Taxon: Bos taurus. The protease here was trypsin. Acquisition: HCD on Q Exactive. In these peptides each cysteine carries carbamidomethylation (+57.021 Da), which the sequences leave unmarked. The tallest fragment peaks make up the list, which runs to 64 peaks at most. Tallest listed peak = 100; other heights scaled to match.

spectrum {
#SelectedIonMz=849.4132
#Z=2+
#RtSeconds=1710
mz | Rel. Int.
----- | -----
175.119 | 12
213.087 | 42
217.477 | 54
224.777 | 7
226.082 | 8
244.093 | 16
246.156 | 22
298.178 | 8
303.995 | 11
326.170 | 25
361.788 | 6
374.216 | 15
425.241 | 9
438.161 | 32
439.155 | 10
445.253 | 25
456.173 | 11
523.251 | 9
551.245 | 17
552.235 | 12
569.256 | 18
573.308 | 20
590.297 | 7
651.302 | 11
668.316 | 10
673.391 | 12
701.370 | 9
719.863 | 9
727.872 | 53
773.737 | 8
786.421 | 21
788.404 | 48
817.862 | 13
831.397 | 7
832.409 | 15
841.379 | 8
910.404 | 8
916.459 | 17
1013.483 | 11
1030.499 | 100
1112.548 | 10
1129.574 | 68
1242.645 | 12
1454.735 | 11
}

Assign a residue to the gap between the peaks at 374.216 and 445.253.
Difference 71.037, in line with alanine (A) (residue mass 71.037).

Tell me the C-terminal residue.
That is arginine (R).

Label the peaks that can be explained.
- y(1), 175.119
- y(2), 246.156
- y(3), 374.216
- y(4), 445.253
- y(5), 573.308
- y(6), 701.370
- y(7), 788.404
- y(8), 916.459
- y(9), 1030.499
- y(10), 1129.574
- y(11), 1242.645
- y(13), 1454.735
- y(13)++, 727.872
- b(2), 244.093
- b(4), 456.173
- b(5), 569.256
- y(9)-NH3, 1013.483
- y(10)-NH3, 1112.548
- b(2)-H2O, 226.082
- b(4)-H2O, 438.161
- b(5)-H2O, 551.245
- b(5)-NH3, 552.235
- b(6)-NH3, 651.302
- int. PD, 213.087
- int. PDI, 326.170
- int. PDIV, 425.241

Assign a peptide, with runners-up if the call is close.
ENPDIVNQSQQAQAR
Certainty: near certain
Other possibilities: none close

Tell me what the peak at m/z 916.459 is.
The peak at m/z 916.459 belongs to y(8), i.e. the last 8 residues (QSQQAQAR), charge 1+.